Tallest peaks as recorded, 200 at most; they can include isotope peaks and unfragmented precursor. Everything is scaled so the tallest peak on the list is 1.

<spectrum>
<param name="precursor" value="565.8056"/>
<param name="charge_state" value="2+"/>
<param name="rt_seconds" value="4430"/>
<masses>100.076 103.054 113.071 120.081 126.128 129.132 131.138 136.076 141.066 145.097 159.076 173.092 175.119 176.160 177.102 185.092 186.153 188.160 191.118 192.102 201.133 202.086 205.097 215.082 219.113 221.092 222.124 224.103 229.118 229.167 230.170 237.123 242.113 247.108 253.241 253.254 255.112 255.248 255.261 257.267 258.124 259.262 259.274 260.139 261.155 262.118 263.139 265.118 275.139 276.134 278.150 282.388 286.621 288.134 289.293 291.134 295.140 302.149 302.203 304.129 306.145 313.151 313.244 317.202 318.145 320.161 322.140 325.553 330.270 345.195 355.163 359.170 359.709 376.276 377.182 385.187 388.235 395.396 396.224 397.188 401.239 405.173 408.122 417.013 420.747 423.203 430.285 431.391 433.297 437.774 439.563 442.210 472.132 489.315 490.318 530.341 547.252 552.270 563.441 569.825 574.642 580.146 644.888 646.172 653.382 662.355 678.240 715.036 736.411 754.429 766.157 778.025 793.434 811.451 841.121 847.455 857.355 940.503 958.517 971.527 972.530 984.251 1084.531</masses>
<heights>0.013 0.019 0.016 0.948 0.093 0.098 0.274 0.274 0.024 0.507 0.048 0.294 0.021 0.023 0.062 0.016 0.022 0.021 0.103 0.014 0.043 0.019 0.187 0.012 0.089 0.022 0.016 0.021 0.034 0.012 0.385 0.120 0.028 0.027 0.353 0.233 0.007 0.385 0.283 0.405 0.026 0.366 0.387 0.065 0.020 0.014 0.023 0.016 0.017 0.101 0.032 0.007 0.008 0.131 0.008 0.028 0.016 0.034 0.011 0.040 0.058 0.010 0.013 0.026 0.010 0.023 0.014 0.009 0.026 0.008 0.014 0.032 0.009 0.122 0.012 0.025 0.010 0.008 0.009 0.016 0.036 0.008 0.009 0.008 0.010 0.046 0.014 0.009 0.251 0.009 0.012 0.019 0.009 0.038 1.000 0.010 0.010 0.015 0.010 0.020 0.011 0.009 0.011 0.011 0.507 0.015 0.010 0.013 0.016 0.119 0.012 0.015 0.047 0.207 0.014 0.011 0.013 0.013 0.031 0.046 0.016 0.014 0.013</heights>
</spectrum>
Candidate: TAFGTYGGK(+229.16)
Estimated confidence: almost certain
Elemental formula: C49[13C]4H80N11[15N]O15; Calculated mass: 1129.5971 Da; Error: -0.4 ppm; Matched intensity: 63%; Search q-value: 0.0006
Fragment annotation: y1 376.276, y2 433.297, y3 490.318, y4 653.382, y5 754.429, y6 811.451, y7 958.517, b2 173.092, b3 320.161, b4 377.182, y5-H2O 736.411, y6-H2O 793.434, y7-H2O 940.503, b3-H2O 302.149, b4-H2O 359.170, a2 145.097, int. GT-H2O 141.066, int. GT 159.076, int. FG-CO 177.102, int. AF-CO 191.118, int. FG 205.097, int. AF 219.113, int. YG 221.092, int. TY-CO 237.123, int. TY-H2O 247.108, int. TY 265.118, int. AFG 276.134, int. FGT-H2O 288.134, int. GTY-H2O 304.129, int. FGT 306.145, int. GTY 322.140, imm F 120.081, imm Y 136.076, intact tag 230.170, reporter 126.128, reporter 129.132, reporter 131.138

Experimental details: Sample from Mytilus galloprovincialis. Sample details: material: oocytes; multiplexed conditions: seawater control, DMSO 1.5 M, ethylene glycol 1.5 M, each cryoprotectant with flash freezing or monitored slow freezing; fraction: 3. Digested with trypsin. The data come from LTQ Orbitrap Elite.